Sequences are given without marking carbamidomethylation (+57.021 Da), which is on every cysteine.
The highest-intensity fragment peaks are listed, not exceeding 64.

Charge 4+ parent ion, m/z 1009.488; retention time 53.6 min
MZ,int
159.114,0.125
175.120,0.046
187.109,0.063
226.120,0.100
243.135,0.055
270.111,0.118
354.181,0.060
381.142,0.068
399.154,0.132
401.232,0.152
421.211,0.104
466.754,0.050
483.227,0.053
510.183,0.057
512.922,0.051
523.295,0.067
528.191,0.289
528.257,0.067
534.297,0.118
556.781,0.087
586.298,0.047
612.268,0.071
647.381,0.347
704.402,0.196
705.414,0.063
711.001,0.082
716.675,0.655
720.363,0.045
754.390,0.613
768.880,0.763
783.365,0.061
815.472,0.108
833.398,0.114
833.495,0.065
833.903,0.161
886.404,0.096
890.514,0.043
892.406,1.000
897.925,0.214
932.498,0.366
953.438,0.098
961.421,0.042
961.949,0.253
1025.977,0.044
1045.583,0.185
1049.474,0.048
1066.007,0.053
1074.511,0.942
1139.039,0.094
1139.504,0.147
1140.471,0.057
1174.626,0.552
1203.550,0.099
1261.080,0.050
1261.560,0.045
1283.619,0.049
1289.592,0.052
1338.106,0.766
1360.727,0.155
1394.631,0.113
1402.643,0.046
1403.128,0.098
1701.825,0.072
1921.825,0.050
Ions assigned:
159.11 → a2
175.12 → y1
187.11 → b2
226.12 → internal-PQ
243.14 → internal-EL
270.11 → internal-PGD
354.18 → internal-PQQ
399.15 → internal-EPGD
421.21 → internal-PPPE
483.23 → internal-EPQQ
512.92 → y14+++
534.30 → internal-PPPEL
556.78 → y10++
586.30 → y5
612.27 → internal-PQQEE
647.38 → internal-PPPELI
716.68 → y19+++
720.36 → y13++
754.39 → y7
768.88 → y14++
815.47 → b8-H2O
833.40 → y15++
833.50 → b8
833.90 → y15++ isotope
890.51 → b9
892.41 → y24+++
897.93 → y16++
953.44 → y17-NH3++
961.95 → y17++
1025.98 → y18++
1066.01 → y19-NH3++
1074.51 → y19++
1139.04 → y20++
1203.55 → y21++
1261.08 → y22++
1283.62 → y35+++
1289.59 → y23++
1338.11 → y24++
1360.73 → b13
1402.64 → y25++
Call: SVPPPELIGPMLEPGDEEPQQEEPPTESRDPAPGQER
Est. probability: 0.99
PTMs: none | Formula: C172H268N46O64S | Monoisotopic mass: 4033.8851 Da | Explained intensity: 73% | Cleavages seen: 20 of 36 | Species: Homo sapiens | Residues whose order the peaks leave open: S1-V2, P3-I8, P10-L12, P25-E27, S28-D30, P31-A32, P33-E36

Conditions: Species: Homo sapiens. The digestion used trypsin. Tandem mass spectra were obtained by HCD.